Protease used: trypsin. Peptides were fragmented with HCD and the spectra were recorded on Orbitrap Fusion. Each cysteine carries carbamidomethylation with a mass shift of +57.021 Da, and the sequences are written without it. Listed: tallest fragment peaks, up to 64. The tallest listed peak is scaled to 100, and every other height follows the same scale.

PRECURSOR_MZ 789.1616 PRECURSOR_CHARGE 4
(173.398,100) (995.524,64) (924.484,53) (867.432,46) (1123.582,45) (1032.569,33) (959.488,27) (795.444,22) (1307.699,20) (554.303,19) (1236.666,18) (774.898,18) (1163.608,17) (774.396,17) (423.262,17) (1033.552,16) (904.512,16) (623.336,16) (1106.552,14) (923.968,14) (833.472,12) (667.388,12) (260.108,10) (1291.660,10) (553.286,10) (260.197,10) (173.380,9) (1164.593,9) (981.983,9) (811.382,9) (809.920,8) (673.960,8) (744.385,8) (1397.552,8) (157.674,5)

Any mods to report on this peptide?
None to report.

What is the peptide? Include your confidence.
ILMHQPLAQMQGQAADIAIQAEQIMYLK
ID confidence: 0.99

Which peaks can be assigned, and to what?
{"260.197": "y_2 +LK", "423.262": "y_3 +Y", "554.303": "y_4 +M", "667.388": "y_5 +I", "795.444": "y_6 +Q", "924.484": "y_7 +E", "995.524": "y_8 +A", "1123.582": "y_9 +Q", "1236.666": "y_10 +I", "1307.699": "y_11 +A", "623.336": "b_5", "833.472": "b_7 +PL", "904.512": "b_8 +A", "1032.569": "b_9 +Q", "1163.608": "b_10 +M", "1291.660": "b_11 +Q", "774.396": "b_14 2+ +GQA", "809.920": "b_15 2+ +A", "867.432": "b_16 2+ +D", "923.968": "b_17 2+ +I", "959.488": "b_18 2+ +A", "1106.552": "y_9-NH3", "553.286": "y_9-H2O 2+", "260.108": "int(QM)", "774.898": "b_14 2+ M+1"}

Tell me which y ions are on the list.
y2, y3, y4, y5, y6, y7, y8, y9, y10 and y11.

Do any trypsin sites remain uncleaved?
Missed sites: 0.